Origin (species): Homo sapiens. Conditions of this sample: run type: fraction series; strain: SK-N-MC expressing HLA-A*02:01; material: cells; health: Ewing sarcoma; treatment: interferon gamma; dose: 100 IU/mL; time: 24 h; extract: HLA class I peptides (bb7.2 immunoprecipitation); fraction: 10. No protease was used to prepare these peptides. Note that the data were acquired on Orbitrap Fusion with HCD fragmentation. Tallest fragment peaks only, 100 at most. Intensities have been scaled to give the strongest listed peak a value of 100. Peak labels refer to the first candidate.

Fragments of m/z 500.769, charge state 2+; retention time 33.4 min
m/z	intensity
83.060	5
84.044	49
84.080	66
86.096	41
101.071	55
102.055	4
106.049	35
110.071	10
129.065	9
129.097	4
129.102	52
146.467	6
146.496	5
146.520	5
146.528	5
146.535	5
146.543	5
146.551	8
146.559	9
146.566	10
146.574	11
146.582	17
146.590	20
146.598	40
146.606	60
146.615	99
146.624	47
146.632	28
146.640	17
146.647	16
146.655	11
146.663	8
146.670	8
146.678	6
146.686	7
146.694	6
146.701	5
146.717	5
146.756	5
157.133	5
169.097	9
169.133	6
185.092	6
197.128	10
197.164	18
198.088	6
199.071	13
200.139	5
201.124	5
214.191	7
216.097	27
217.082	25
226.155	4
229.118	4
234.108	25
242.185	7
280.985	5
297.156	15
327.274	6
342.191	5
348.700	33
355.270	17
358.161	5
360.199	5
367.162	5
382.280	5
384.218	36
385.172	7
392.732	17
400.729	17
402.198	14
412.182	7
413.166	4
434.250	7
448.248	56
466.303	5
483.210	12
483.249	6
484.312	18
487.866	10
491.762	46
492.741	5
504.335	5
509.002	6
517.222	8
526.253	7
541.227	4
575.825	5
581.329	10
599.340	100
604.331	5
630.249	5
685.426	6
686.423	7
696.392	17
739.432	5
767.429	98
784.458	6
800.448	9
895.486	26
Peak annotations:
y1	106.05
y2	234.11
y4	402.20
y5	517.22
b2	242.19
b3	355.27
b4	484.31
b5	599.34
b6	696.39
b6 2+	348.70
b7	767.43
b7 2+	384.22
b8	895.49
b8 2+	448.25
y2-H2O	216.10
y2-NH3	217.08
y4-NH3	385.17
b4-H2O	466.30
b5-H2O	581.33
a2	214.19
a3	327.27
a7	739.43
precursor-H2O 2+	491.76
internal PAQ	297.16
internal IED	358.16
internal DPAQ	412.18
internal EDPA	413.17
Imm-E-H2O	84.04
Imm-K-NH3	84.08
Imm-L/I	86.10
Imm-Q	101.07
Imm-E	102.06
Sequence: KIIEDPAQS
Certainty: 0.99
Lower-ranked matches: n/a
Chemical formula: C43H73N11O16 | Theoretical neutral mass: 999.5237 Da | Matched intensity: 52% | Bond coverage: 7 of 8 | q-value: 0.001 | Protein match: Echinoderm microtubule-associated protein-like 1 (EML1, O00423) | Residues: 581-589 | Species: Homo sapiens | Measured neutral mass: 999.523 Da | Order taken from the database: K1-I2